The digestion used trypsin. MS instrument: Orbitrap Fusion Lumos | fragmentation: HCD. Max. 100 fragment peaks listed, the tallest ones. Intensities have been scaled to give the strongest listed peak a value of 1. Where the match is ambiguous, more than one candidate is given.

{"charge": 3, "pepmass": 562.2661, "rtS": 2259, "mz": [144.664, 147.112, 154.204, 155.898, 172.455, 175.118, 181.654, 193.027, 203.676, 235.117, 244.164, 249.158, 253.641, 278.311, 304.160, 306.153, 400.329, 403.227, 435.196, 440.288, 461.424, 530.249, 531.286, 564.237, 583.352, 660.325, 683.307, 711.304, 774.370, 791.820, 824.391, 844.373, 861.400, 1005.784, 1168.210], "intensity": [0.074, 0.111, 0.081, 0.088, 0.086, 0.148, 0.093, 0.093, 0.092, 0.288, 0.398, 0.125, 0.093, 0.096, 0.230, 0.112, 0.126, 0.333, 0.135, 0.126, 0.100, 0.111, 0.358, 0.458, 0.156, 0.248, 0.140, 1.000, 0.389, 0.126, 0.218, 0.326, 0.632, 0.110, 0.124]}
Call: PHAEEFLSNEQVER, 99%
Modifications: none
Chemical formula: C72H109N21O26
Monoisotopic mass: 1683.7853 Da
Precursor mass error: -5.2 ppm
Explained intensity: 68%
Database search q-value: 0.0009
Specificity: one end was not made by the enzyme
Peak labels: y1 = 175.118, b2 = 235.117, y2 = 304.160, b3 = 306.153, y3 = 403.227, b4 = 435.196, y4 = 531.286, b5 = 564.237, y5 = 660.325, a6 = 683.307, b6 = 711.304, y6 = 774.370, b7 = 824.391, y7-NH3 = 844.373, y7 = 861.400